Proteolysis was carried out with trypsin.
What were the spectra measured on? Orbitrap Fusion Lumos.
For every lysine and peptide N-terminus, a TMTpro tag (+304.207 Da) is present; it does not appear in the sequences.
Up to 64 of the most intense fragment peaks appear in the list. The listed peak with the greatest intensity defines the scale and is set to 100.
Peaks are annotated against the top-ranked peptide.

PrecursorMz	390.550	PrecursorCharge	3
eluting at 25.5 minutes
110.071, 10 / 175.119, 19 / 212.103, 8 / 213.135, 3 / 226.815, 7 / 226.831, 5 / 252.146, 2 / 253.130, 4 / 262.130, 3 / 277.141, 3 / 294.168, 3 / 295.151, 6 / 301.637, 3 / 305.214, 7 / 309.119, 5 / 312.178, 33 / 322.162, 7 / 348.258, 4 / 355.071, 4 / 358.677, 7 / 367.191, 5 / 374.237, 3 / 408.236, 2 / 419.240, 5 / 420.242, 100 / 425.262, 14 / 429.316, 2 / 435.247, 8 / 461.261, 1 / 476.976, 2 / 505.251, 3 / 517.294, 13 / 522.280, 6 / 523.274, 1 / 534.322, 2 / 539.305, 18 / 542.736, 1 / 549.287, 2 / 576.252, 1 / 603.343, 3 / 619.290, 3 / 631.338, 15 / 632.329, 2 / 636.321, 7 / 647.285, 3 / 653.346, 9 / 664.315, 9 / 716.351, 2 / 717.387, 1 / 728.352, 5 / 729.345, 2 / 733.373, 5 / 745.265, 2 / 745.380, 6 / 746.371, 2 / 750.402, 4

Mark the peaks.
y1 +R 175.12 | y2 +H 312.18 | y3 +I 425.26 | y3++ 213.14 | y4 +N 539.31 | y5 +N 653.35 | y6 +P 750.40 | b1 +D 420.24 | b2 +P 517.29 | b3 +N 631.34 | b4 +N 745.38 | y2-H2O 294.17 | y2-NH3 295.15 | y3-NH3 408.24 | y4-NH3 522.28 | y5-NH3 636.32 | y6-NH3 733.37 | y6-NH3++ 367.19 | b4-NH3 728.35 | a3 603.34 | a4 717.39 | int(PN) 212.10 | imm(H) 110.07 | cleaved tag 305.21

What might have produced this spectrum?
  DPNNIHR (near certain, 99%)

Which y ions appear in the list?
y1, y2, y3, y4, y5 and y6.